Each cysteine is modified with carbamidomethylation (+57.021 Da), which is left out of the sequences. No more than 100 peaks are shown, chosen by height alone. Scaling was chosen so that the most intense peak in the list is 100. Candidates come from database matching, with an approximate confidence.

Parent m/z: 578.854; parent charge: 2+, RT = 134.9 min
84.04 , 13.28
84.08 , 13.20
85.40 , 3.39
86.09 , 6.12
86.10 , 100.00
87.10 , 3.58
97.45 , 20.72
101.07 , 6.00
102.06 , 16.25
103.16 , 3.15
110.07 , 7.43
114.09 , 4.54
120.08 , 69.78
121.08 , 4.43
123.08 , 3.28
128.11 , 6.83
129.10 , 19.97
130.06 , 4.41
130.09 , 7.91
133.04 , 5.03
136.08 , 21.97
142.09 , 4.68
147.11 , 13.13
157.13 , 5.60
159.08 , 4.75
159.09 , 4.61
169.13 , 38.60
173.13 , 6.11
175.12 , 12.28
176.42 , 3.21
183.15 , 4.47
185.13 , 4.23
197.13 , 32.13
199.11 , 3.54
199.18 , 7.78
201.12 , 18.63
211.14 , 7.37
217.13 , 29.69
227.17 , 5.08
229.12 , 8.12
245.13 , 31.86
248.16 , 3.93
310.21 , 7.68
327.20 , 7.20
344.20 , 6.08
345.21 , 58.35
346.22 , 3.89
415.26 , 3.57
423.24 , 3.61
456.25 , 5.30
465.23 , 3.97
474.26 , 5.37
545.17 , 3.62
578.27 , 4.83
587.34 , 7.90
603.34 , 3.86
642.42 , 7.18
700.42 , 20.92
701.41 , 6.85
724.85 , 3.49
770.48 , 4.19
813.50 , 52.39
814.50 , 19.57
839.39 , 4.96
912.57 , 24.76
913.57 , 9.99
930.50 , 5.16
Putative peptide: FPVLILEPTK (prob. 0.99)
Modifications: none; Calculated mass: 1155.6903 Da; Backbone bonds with an ion: 8 of 9; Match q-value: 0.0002; Taxon: Mus musculus; Measured neutral mass: 1155.693 Da; Order taken from the database: F1-P2
Assigned peaks: 84.04 = Imm-E-H2O, 84.08 = Imm-K-NH3, 86.10 = Imm-L/I, 87.10 = Imm-L/I 13C, 102.06 = Imm-E, 120.08 = Imm-F, 121.08 = Imm-F 13C, 129.10 = y1-H2O, 130.09 = y1-NH3, 147.11 = y1, 169.13 = PV-CO internal, 197.13 = PV internal, 199.11 = PT internal, 199.18 = LI-CO internal, 217.13 = a2, 227.17 = LI internal, 245.13 = b2, 248.16 = y2, 310.21 = PVL internal, 327.20 = y3-H2O, 344.20 = b3, 345.21 = y3, 346.22 = y3 13C, 456.25 = y4-H2O, 474.26 = y4, 587.34 = y5, 700.42 = y6, 813.50 = y7, 814.50 = y7 13C, 912.57 = y8, 913.57 = y8 13C

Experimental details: The sample comes from Mus musculus. Whole brain lysate pretreated with GDP or GTPγS; anti-Gαo or control IgG crosslinked-bead IP; short SDS-PAGE gel plug, in-gel trypsin digestion; nanoACQUITY UPLC C18, Q Exactive Plus DDA HCD. Experimental condition: material: whole brain lysate immunoprecipitate; treatment: anti-Gαo IP, GTPγS; dose: 100 µM nucleotide; extract: gel plug in-gel tryptic digest. Digestion protease: trypsin. Measured on Q Exactive Plus (HCD).